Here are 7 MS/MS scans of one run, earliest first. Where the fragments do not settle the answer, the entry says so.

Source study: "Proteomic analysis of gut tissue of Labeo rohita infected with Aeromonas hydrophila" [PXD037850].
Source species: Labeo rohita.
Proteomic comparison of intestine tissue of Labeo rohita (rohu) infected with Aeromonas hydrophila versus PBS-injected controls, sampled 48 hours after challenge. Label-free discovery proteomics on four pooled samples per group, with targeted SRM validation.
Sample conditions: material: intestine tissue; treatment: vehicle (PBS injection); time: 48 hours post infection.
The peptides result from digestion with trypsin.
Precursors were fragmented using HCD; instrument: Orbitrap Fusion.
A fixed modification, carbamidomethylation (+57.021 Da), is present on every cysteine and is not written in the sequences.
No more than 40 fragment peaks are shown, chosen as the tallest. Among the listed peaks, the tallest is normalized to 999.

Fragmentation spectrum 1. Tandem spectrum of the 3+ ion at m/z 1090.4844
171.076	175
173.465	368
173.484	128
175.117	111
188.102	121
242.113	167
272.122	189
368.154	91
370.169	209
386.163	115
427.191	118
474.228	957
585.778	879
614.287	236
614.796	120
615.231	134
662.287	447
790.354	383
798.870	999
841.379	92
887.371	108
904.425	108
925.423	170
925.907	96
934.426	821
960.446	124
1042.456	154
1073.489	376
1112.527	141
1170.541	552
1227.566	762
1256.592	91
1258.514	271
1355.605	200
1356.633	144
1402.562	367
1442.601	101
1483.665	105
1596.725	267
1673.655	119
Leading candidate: unassigned

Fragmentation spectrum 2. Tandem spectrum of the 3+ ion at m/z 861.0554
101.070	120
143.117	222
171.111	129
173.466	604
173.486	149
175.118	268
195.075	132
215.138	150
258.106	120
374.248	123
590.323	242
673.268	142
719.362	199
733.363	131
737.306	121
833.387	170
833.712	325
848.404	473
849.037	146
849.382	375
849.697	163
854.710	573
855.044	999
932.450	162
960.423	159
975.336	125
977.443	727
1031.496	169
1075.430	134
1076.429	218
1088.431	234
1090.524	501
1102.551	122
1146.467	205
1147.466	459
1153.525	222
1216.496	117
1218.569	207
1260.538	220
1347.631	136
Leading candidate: QM(+15.99)EDDRNSLQEQLEEESEAKR as its M+1 isotope
Certainty: likely
Not ruled out: QM(+15.99)EDDRN(+0.98)SLQEQLEEESEAKR, unlikely
Deamidation and a 13C precursor both add about 1 Da.
Species: Labeo rohita
Interpreted peaks, taking the likeliest candidate:
m/z 175.118: y1
m/z 374.248: y3
m/z 590.323: y5
m/z 719.362: y6
m/z 848.404: y7
m/z 977.443: y8
m/z 1090.524: y9
m/z 1347.631: y11
m/z 960.423: y8-NH3
m/z 975.336: b8-NH3
m/z 1088.431: b9-NH3
m/z 673.268: b11-NH3²⁺
m/z 101.070: a1
m/z 854.710: parent-H2O³⁺
m/z 855.044: parent-NH3³⁺
m/z 258.106: internal QE

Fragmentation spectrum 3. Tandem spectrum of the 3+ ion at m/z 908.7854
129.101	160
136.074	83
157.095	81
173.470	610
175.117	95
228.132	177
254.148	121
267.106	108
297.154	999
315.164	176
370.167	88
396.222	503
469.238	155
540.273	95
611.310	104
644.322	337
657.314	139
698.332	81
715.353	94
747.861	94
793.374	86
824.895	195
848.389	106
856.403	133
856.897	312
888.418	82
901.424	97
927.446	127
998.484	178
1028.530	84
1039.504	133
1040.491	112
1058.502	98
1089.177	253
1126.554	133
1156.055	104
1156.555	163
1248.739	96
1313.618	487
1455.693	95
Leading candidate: (+43.01)-LASVPSGGAVAASSAAAPSAGGSAAAPAAEEK
Certainty: possible
Interpreted peaks:
m/z 644.322: y6
m/z 715.353: y7
m/z 1058.502: y12
m/z 1313.618: y15
m/z 657.314: y15²⁺
m/z 1455.693: y17
m/z 1156.055: y28²⁺
m/z 157.095: b1
m/z 228.132: b2
m/z 315.164: b3
m/z 698.332: y7-NH3
m/z 1040.491: y12-H2O
m/z 998.484: y24-NH3²⁺
m/z 297.154: b3-H2O
m/z 396.222: b4-H2O
m/z 129.101: a1
m/z 370.167: internal PSGGA
m/z 469.238: internal PSGGAV
m/z 1156.555: y28²⁺ M+1

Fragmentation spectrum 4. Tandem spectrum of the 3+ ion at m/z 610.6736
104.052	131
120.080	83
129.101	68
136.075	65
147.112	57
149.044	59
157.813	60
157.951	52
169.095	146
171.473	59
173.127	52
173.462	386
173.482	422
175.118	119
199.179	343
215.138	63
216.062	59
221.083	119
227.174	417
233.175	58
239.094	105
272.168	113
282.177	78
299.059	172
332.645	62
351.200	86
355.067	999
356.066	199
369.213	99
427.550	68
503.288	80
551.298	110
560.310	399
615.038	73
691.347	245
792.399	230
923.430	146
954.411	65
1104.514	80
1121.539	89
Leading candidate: ILLPALSPTMTMGTVQR as its M+1 isotope
Certainty: confident
Modifications: none; Molecular formula: C80H141N21O23S2; Backbone bonds with an ion: 8 of 16; Species: Labeo rohita
Interpreted peaks:
m/z 175.118: y1
m/z 503.288: y4
m/z 560.310: y5
m/z 691.347: y6
m/z 792.399: y7
m/z 923.430: y8
m/z 1121.539: y10
m/z 227.174: b2
m/z 1104.514: y10-NH3
m/z 199.179: a2
m/z 282.177: internal LPA
m/z 369.213: internal PALS
m/z 104.052: imm(M)

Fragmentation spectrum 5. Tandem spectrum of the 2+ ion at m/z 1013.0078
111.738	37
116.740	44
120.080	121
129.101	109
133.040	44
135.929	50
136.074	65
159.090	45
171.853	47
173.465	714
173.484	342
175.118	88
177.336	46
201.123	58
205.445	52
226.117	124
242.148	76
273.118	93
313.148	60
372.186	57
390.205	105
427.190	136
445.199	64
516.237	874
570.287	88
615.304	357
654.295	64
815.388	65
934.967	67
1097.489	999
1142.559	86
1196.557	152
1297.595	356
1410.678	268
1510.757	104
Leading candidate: (+43.01)-TVSNAVITVPAYFNDSQR
Certainty: possible
Interpreted peaks:
m/z 175.118: y1
m/z 390.205: y3
m/z 1097.489: y9
m/z 1196.557: y10
m/z 1297.595: y11
m/z 1410.678: y12
m/z 445.199: b4
m/z 516.237: b5
m/z 615.304: b6
m/z 226.117: b2-H2O
m/z 313.148: b3-H2O
m/z 427.190: b4-H2O
m/z 201.123: internal TV
m/z 273.118: internal SNA
m/z 372.186: internal VSNA
m/z 120.080: imm(F)
m/z 136.074: imm(Y)

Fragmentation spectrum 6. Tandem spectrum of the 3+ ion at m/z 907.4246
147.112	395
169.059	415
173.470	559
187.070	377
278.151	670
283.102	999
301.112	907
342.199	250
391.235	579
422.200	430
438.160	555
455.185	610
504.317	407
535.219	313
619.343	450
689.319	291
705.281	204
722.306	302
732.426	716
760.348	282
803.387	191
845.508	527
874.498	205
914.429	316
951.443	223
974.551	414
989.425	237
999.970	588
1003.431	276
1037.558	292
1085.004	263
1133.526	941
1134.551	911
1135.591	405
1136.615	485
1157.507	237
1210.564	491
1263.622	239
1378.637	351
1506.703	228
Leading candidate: EGNPGPP(+15.99)GPP(+15.99)GPQGADECEILDIIMK
Certainty: likely
Interpreted peaks:
m/z 147.112: y1
m/z 278.151: y2
m/z 391.235: y3
m/z 504.317: y4
m/z 619.343: y5
m/z 732.426: y6
m/z 845.508: y7
m/z 974.551: y8
m/z 1263.622: y10
m/z 1378.637: y11
m/z 1506.703: y13
m/z 951.443: y17²⁺
m/z 999.970: y18²⁺
m/z 1085.004: y20²⁺
m/z 1133.526: y21²⁺
m/z 1210.564: y23²⁺
m/z 187.070: b2
m/z 301.112: b3
m/z 455.185: b5
m/z 722.306: b8
m/z 989.425: b11
m/z 169.059: b2-H2O
m/z 283.102: b3-H2O
m/z 438.160: b5-NH3
m/z 705.281: b8-NH3
m/z 342.199: internal ILD
m/z 422.200: internal PGPP(+15.99)G

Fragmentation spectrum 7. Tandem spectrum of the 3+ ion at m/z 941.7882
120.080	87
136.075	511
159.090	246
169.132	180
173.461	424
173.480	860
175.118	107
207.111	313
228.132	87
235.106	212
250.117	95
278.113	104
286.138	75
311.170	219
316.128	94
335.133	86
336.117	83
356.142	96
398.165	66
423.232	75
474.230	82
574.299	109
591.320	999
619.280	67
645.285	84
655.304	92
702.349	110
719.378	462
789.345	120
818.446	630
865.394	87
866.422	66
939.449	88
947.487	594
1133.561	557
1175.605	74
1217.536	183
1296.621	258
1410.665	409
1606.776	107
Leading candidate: SFYN(+0.98)GISLYGNPVNYWEVQPATFR
Certainty: probable
Modifications: deamidation on N4; Molecular formula: C133H183N31O38; Precursor mass error: +3.1 ppm; Backbone bonds with an ion: 12 of 23
Interpreted peaks:
m/z 175.118: y1
m/z 423.232: y3
m/z 591.320: y5
m/z 719.378: y6
m/z 818.446: y7
m/z 947.487: y8
m/z 1133.561: y9
m/z 1296.621: y10
m/z 1410.665: y11
m/z 1606.776: y13
m/z 235.106: b2
m/z 398.165: b3
m/z 1217.536: b11
m/z 574.299: y5-NH3
m/z 702.349: y6-NH3
m/z 865.394: b8-H2O
m/z 207.111: a2
m/z 228.132: internal VQ
m/z 250.117: internal NY-CO
m/z 278.113: internal NY
m/z 286.138: internal N(+0.98)GI
m/z 311.170: internal NPV
m/z 316.128: internal WE
m/z 335.133: internal YGN
m/z 336.117: internal YN(+0.98)G
m/z 474.230: internal PVNY
m/z 789.345: internal PVNYWE
m/z 120.080: imm(F)
m/z 136.075: imm(Y)
m/z 159.090: imm(W)